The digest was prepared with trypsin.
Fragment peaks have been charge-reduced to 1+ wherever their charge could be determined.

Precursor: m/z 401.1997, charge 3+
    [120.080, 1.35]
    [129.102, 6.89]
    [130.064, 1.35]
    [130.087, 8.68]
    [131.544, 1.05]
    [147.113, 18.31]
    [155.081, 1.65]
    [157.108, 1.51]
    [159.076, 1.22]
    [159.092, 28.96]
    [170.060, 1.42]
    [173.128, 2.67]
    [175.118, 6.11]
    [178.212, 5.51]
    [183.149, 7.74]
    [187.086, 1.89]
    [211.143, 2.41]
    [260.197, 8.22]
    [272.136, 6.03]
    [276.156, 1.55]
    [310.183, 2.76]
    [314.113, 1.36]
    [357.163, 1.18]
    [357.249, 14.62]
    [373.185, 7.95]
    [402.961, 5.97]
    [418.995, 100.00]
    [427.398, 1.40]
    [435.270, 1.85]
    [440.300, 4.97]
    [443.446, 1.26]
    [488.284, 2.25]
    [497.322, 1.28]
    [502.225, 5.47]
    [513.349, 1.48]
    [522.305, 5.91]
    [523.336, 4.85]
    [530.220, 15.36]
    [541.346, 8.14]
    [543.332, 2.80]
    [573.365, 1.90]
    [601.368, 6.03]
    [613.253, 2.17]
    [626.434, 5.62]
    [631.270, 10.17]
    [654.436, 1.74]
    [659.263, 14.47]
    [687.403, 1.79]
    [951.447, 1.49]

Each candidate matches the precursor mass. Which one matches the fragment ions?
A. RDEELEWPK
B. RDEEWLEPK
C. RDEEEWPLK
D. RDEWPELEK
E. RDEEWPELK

Pick C, RDEEEWPLK.

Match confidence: 99%
Annotation: 129.102 = y1-H2O, 130.087 = y1-NH3, 147.113 = y1, 159.092 = imm. W, 260.197 = y2, 272.136 = b2, 357.249 = y3, 373.185 = a3, 502.225 = a4, 530.220 = b4, 543.332 = y4, 631.270 = a5, 659.263 = b5